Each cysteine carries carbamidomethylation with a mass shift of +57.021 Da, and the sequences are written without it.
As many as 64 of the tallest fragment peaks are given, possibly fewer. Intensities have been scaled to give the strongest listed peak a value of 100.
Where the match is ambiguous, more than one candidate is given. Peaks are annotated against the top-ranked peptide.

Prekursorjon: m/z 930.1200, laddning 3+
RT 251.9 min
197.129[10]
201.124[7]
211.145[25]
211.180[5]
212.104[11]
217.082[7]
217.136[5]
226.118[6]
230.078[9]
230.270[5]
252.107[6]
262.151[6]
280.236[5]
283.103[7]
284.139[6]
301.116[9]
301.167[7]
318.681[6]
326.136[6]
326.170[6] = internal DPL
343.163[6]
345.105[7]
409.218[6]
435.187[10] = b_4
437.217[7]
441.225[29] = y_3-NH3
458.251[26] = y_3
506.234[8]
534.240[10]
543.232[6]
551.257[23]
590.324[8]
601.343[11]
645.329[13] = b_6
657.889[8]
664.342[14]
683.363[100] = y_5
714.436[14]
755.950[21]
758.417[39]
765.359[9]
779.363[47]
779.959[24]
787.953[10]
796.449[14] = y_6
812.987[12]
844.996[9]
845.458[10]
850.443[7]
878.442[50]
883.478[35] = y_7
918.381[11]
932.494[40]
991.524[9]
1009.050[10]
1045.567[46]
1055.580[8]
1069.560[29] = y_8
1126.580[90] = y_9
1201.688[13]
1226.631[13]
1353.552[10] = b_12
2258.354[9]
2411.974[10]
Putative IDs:
#1 FADTPIYN[Deamidated]DEADPLVGWSLPQPWR | 60%
#2 FADTPIYNDEADPLVGWSLPQPWR selected as M+1 | 30%
Either deamidation, or the instrument picked a heavier isotope.
Protein: Alpha-L-iduronidase (IDUA, P35475) | Residues: 290-313 | Species: Homo sapiens | Precursor neutral mass: 2787.338 Da

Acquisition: Taxon: Homo sapiens. Recorded for this sample: material: colon mucosa biopsy (sigmoid); clinical group: ulcerative colitis (non-inflamed tissue); method: nanoLC C18, Q Exactive Plus, positive DDA, label-free. Proteins were proteolysed with trypsin. Ions fragmented via HCD.